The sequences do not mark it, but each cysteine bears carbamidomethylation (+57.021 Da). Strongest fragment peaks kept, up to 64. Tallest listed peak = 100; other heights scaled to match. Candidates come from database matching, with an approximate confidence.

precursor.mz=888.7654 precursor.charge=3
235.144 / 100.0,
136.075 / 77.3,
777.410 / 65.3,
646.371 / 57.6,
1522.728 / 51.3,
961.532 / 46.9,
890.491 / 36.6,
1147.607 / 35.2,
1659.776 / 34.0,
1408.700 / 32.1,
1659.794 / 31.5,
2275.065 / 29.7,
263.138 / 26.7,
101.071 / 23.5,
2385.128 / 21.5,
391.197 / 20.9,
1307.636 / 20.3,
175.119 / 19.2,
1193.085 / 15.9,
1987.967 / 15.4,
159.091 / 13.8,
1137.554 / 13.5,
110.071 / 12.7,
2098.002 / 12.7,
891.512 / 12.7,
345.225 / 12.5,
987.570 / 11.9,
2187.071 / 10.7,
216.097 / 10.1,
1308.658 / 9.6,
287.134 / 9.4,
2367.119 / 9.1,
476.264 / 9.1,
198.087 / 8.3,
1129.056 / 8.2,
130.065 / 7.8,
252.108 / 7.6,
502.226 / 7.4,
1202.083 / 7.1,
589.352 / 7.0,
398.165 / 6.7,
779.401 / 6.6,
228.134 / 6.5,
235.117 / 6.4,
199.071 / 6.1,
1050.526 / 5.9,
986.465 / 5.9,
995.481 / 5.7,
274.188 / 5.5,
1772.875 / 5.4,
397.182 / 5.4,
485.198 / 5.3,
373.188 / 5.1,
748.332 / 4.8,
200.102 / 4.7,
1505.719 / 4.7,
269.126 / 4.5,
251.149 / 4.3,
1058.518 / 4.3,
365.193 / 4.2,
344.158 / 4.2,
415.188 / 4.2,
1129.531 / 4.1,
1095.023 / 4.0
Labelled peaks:
175.119 y1 +R
274.188 y2 +V
345.225 y3 +A
476.264 y4 +M
589.352 y5 +L
646.371 y6 +G
777.410 y7 +M
890.491 y8 +L
961.532 y9 +A
1147.607 y10 +W
1307.636 y11 +C
1408.700 y12 +T
1522.728 y13 +N
1659.794 y14 +H
1772.875 y15 +I
1987.967 y17 +SQ
1058.518 y18^2 +Q
2187.071 y19 +A
1137.554 y20^2 +S
263.138 b2 +YV
391.197 b3 +Q
1095.023 b19^2
1505.719 y13-NH3
2098.002 y18-H2O
2385.128 y21-NH3
1193.085 y21-NH3^2
373.188 b3-H2O
235.144 a2
198.087 int QS-H2O
200.102 int AQ
216.097 int QS
228.134 int VQ
251.149 int IH
252.108 int HN
269.126 int QSA-H2O
287.134 int QSA
344.158 int QSQ
365.193 int IHN
101.071 Q immonium
110.071 H immonium
136.075 Y immonium
159.091 W immonium
Proposed peptide: YVQSAQSQIHNTCWALMGLMAVR
ID confidence: 99%
Calculated mass: 2663.2771 Da
Matched intensity: 81%
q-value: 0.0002
Neutral mass: 2663.274 Da
Residues whose order the peaks leave open: Y1-V2, S7-Q8

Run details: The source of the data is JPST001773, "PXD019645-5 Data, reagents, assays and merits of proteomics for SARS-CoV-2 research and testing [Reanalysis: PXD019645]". Proteins were proteolysed with trypsin. Instrument = Orbitrap Fusion Lumos.